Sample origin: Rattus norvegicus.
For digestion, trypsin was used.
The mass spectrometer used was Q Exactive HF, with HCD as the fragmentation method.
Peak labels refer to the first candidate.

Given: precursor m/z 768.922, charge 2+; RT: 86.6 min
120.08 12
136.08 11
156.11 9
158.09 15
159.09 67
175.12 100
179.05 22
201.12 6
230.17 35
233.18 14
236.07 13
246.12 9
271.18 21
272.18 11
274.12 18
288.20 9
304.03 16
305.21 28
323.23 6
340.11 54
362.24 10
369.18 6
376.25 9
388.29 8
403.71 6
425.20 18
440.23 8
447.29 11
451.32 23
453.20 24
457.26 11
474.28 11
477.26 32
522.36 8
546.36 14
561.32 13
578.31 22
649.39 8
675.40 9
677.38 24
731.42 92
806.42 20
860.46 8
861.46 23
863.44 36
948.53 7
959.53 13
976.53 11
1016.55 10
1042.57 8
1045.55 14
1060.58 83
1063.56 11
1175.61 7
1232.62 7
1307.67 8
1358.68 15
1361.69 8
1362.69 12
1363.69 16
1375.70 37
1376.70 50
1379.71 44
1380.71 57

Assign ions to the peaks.
175.12 (y1 +R), 288.20 (y2 +L), 474.28 (y3 +W), 561.32 (y4 +S), 731.42 (y6 +GL), 860.46 (y7 +E), 959.53 (y8 +V), 1060.58 (y9 +T), 1175.61 (y10 +D), 362.24 (b1 +(tmtpro)-G), 477.26 (b2 +D), 578.31 (b3 +T), 677.38 (b4 +V), 806.42 (b5 +E), 863.44 (b6 +G), 976.53 (b7 +L), 1063.56 (b8 +S), 158.09 (y1-NH3), 271.18 (y2-NH3), 457.26 (y3-NH3), 1042.57 (y9-H2O), 1045.55 (b8-H2O), 649.39 (a4), 948.53 (a7), 201.12 (internal TV), 246.12 (internal SW-CO), 274.12 (internal SW), 159.09 (immonium W), 305.21 (intact tag)

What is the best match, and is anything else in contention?
(tmtpro)-GDTVEGLSWLR
Probability correct: 99%